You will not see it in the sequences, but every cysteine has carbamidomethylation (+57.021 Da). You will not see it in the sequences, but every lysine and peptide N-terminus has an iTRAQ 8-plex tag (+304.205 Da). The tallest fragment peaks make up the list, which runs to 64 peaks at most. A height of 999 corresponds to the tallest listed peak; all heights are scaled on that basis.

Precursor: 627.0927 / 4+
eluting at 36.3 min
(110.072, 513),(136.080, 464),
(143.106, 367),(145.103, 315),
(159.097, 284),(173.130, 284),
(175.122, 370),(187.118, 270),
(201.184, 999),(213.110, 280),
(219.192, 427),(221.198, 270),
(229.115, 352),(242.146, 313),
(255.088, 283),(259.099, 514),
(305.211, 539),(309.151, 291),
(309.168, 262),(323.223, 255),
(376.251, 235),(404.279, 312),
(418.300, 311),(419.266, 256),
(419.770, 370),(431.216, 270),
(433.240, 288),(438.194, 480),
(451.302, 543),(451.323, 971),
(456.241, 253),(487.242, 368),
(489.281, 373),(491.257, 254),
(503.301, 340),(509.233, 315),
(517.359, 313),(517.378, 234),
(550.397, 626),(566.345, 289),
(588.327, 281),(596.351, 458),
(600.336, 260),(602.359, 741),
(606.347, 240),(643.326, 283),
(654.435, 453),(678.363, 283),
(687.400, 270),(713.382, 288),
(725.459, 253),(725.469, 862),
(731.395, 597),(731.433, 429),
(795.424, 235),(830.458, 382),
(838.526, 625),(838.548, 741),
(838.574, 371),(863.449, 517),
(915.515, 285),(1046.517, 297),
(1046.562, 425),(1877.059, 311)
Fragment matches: 602.359 = y5+ | 838.548 = b5+ | 731.395 = y6+ | 305.211 = intact tag | 110.072 = imm(H) | 438.194 = int PPNE | 654.435 = b3+ | 1046.562 = y9+ | 830.458 = y7+ | 175.122 = y1+ | 419.770 = b5++ | 503.301 = y4+ | 509.233 = int PPNEA | 517.359 = b2+ | 404.279 = b1+ | 713.382 = y6-H2O+ | 725.459 = b4+
Shortlist:
* VLHAIPPNEAIDTVEVLQSR 99%
PTMs: only the fixed ones; Chemical formula: C104[13C]7H185N30[15N]O34; Theoretical neutral mass: 2504.3905 Da; Bonds covered: 11 of 19; Neutral mass: 2504.342 Da; Residues whose order the peaks leave open: P6-I11, D12-T13, L17-S19

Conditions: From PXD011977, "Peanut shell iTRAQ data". Species: Arachis hypogaea. Conditions of this sample: run type: fraction series; material: shell; extract: high-pH reversed-phase peptide fraction; itraq channels: mixed treatment conditions. The protease here was trypsin. Analysis was carried out on TripleTOF 5600.